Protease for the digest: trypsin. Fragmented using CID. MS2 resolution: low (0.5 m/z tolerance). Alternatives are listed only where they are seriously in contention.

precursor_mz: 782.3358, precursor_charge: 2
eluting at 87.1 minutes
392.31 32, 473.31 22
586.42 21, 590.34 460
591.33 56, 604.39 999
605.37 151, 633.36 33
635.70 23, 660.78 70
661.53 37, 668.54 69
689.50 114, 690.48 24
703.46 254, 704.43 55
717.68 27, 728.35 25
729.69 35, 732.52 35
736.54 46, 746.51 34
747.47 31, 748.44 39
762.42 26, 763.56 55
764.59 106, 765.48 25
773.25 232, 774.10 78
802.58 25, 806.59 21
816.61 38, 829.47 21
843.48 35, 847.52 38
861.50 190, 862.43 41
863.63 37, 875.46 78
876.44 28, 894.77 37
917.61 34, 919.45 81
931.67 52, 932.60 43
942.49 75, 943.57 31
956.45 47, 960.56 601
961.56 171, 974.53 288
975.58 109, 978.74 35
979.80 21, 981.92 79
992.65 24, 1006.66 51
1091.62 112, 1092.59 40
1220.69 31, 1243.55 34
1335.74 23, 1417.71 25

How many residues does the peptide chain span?
13 residues.

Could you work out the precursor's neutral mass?
1562.657 Da, where the mass equals 2 times (m/z − 1.00728).

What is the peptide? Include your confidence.
DIDEC[Carbamidomethyl]DIVPDAC[Propionamide]K (85%)

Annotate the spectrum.
y5 (604.39), b8 (960.56), y6 (703.46), p-H2O++ (773.25), b7 (861.50), b8 isotope (961.56), y9 (1091.62), b8-H2O (942.49), y11++ (668.54), y6 isotope (704.43), y8 (931.67), b7 isotope (862.43), y9 isotope (1092.59), b6 (748.44), y7 (816.61), b7-H2O (843.48), b11 (1243.55), b5 (633.36), y3 (392.31), b8-H2O isotope (943.57), y10 (1220.69), b12 (1417.71), y11 (1335.74), b4 (473.31), y5-H2O (586.42)